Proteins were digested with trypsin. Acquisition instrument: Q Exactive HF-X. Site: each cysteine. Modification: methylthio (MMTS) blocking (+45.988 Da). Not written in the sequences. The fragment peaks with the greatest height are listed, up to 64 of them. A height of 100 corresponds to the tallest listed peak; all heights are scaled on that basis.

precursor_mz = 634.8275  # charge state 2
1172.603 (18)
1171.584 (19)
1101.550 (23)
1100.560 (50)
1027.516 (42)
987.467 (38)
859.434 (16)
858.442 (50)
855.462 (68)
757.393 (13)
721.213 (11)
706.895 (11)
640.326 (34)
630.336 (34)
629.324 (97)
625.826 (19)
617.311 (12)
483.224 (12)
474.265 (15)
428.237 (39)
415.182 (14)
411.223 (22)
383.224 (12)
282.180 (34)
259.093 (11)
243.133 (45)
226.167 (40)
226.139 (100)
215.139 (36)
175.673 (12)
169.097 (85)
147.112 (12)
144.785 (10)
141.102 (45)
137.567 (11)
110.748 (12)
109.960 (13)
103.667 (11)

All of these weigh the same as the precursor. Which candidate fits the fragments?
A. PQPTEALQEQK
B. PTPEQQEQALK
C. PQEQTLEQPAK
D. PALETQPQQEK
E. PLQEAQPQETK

Choice D (PALETQPQQEK).

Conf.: 99%
Fragment annotation:
147.112	y1
629.324	y5
757.393	y6
858.442	y7
987.467	y8
1100.560	y9
1171.584	y10
169.097	b2
282.180	b3
411.223	b4
640.326	b6
141.102	a2
625.826	precursor-H2O++
215.139	internal LE-CO
243.133	internal LE